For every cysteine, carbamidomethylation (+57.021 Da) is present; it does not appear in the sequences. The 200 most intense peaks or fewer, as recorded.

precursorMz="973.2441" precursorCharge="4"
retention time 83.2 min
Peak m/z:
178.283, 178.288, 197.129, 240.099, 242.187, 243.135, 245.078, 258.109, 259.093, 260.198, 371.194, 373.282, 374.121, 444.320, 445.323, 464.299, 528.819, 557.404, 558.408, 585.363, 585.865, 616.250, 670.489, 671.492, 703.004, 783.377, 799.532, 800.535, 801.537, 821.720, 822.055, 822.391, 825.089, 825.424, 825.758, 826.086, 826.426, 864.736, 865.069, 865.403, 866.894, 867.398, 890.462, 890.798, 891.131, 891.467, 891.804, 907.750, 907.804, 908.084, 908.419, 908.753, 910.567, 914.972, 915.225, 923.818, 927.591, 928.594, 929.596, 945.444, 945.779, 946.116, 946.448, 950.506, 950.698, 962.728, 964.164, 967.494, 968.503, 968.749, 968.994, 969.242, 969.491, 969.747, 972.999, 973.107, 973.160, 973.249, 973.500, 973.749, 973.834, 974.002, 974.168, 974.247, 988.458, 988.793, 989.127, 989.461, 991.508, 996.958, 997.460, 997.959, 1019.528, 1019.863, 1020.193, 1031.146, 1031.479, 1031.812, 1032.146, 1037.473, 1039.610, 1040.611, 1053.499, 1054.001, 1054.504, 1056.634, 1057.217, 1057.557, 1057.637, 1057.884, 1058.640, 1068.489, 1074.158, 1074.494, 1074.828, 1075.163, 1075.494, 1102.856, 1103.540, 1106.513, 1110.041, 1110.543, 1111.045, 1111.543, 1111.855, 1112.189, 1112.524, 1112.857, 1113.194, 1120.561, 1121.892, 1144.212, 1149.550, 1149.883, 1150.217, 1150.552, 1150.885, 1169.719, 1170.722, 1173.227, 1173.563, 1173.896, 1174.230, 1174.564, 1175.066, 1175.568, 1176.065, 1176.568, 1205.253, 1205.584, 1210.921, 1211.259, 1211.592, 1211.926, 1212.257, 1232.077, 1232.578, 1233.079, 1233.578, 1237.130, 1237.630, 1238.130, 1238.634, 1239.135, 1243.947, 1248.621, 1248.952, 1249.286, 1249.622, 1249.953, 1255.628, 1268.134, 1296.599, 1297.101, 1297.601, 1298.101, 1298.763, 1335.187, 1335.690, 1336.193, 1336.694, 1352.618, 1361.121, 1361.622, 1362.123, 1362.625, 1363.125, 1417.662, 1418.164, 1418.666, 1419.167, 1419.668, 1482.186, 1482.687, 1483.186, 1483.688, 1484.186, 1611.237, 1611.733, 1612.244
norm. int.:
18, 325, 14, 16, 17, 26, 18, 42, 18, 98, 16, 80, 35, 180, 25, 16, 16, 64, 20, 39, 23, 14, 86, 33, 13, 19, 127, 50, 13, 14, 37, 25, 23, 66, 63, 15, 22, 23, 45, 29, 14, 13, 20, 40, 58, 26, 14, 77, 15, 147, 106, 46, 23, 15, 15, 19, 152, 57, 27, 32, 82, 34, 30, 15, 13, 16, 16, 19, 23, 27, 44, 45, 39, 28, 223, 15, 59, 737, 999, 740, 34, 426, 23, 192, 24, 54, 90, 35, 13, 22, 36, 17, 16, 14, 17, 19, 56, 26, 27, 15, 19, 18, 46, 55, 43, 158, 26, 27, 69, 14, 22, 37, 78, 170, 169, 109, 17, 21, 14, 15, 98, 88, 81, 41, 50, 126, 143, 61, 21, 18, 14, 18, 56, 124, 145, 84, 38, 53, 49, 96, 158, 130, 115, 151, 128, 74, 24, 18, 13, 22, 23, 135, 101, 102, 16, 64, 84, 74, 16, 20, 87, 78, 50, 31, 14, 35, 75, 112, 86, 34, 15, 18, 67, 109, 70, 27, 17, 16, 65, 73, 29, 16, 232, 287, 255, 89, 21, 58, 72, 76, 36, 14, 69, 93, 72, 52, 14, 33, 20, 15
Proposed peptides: {"AGETFGEEKEAIFEGHIM[Oxidation]LLEDEELEQEIIALIK": "secure, 99%"}
Error: +6.2 ppm
Share of listed intensity explained: 54%
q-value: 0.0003
Organism: Escherichia coli
Labelled peaks: 1361.622 (b24^2+i) | 1362.123 (b24^2+2i) | 1361.121 (b24^2) | 444.320 (y4) | 1074.494 (b28^3+i) | 1074.828 (b28^3+2i) | 1056.634 (y9) | 1173.563 (b31^3+i) | 927.591 (y8) | 908.084 (b24^3+i) | 1150.217 (b30^3+2i) | 1112.524 (b29^3+2i) | 1173.896 (b31^3+2i) | 799.532 (y7) | 1112.189 (b29^3+i) | 1149.883 (b30^3+i) | 1174.230 (b31^3+3i) | 1249.286 (b33^3+2i) | 1297.101 (b23^2+i) | 1075.163 (b28^3+3i) | 908.419 (b24^3+2i) | 260.198 (y2) | 1110.041 (b20^2) | 1173.227 (b31^3) | 1482.687 (b26^2+i) | 989.127 (b26^3+2i) | 1362.625 (b24^2+3i) | 1110.543 (b20^2+i) | 1249.622 (b33^3+3i) | 670.489 (y6) | 1232.578 (b22^2+i) | 1150.552 (b30^3+3i) | 945.779 (b25^3+i) | 1111.045 (b20^2+2i) | 373.282 (y3) | 1074.158 (b28^3) | 907.750 (b24^3) | 1418.666 (b25^2+2i) | 1248.952 (b33^3+i) | 1233.079 (b22^2+2i) | 1418.164 (b25^2+i) | 1483.186 (b26^2+2i) | 1297.601 (b23^2+2i) | 1057.637 (y9+i) | 1482.186 (b26^2) | 1296.599 (b23^2) | 557.404 (y5) | 1232.077 (b22^2) | 1112.857 (b29^3+3i) | 1417.662 (b25^2) | 928.594 (y8+i) | 1149.550 (b30^3) | 1031.479 (b27^3+i) | 1054.001 (b19^2+i) | 988.793 (b26^3+i) | 1169.719 (y10) | 1483.688 (b26^2+3i) | 1111.855 (b29^3) | 800.535 (y7+i) | 1170.722 (y10+i) | 1053.499 (b19^2) | 908.753 (b24^3+3i) | 865.069 (b23^3+i) | 1054.504 (b19^2+2i) | 258.109 (b3) | 1111.543 (b20^2+3i) | 585.363 (y10^2) | 822.055 (b22^3+i) | 997.460 (b18^2+i) | 1419.167 (b25^2+3i) | 989.461 (b26^3+3i) | 1248.621 (b33^3) | 374.121 (int(EDE)) | 946.116 (b25^3+2i) | 671.492 (y6+i) | 945.444 (b25^3) | 946.448 (b25^3+3i) | 865.403 (b23^3+2i) | 929.596 (y8+2i) | 1032.146 (b27^3+3i) | 1298.101 (b23^2+3i) | 1031.812 (b27^3+2i) | 243.135 (int(LE)) | 445.323 (y4+i) | 822.391 (b22^3+2i) | 988.458 (b26^3) | 1210.921 (b32^3) | 585.865 (y10^2+i) | 910.567 (y8-17) | 864.736 (b23^3) | 1058.640 (y9+2i) | 996.958 (b18^2) | 558.408 (y5+i) | 1031.146 (b27^3) | 783.377 (b21^3) | 1039.610 (y9-17) | 259.093 (int(EE)) | 245.078 (int(ED)) | 1040.611 (y9-17+i) | 997.959 (b18^2+2i) | 242.187 (y2-18) | 1298.763 (y11) | 240.099 (b3-18) | 1352.618 (b24-17^2) | 371.194 (int(LEQ)) | 528.819 (y9^2) | 1233.578 (b22^2+3i) | 464.299 (y8^2) | 866.894 (b16^2) | 821.720 (b22^3) | 801.537 (y7+2i) | 867.398 (b16^2+i)

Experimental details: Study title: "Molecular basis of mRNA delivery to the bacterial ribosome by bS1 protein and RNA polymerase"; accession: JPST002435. The sample is from Escherichia coli. Sample details: fraction: peptide SEC fraction 5. Proteolytic enzyme: trypsin. These are HCD spectra acquired on Orbitrap Fusion Lumos.